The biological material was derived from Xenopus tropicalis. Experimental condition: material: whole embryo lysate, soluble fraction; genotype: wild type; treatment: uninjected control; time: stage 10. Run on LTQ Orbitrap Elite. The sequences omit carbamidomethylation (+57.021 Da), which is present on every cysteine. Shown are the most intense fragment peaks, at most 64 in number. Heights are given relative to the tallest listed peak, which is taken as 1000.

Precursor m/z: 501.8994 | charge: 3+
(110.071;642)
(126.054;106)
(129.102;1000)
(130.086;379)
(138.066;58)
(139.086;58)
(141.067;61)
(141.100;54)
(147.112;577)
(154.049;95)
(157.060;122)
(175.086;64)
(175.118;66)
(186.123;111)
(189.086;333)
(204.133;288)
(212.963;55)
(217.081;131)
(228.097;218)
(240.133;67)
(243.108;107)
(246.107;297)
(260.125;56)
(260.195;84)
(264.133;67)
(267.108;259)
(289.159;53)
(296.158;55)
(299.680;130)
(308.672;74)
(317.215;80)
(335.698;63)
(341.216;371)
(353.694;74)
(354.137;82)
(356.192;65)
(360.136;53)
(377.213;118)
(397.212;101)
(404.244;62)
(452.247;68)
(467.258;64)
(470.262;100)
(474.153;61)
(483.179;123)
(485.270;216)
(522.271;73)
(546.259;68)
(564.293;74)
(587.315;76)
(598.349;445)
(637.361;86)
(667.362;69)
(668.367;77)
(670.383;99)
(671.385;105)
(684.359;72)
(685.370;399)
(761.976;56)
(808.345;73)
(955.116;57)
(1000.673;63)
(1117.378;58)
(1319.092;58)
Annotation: y(1)+ +K = 147.112, y(2)+ +G = 204.133, y(3)+ +L = 317.215, y(4)+ +S = 404.244, y(6)+ +PP = 598.349, y(6)++ = 299.680, b(2)+ +SE = 217.081, b(3)+ +H = 354.137, b(4)+ +E = 483.179, y(1)-H2O+ = 129.102, y(1)-NH3+ = 130.086, y(2)-H2O+ = 186.123, y(7)-H3PO4+ = 667.362, b(7)-H3PO4+ = 808.345, a(2)+ = 189.086, PPSLG internal = 452.247, H immonium = 110.071
Proposed peptide: SEHEKQS[Phospho]PPSLGK - 99%
Mods: phosphorylation on S7; Formula: C60H99N18O25P; Calculated monoisotopic mass: 1502.6766 Da; Observed mass: 1502.676 Da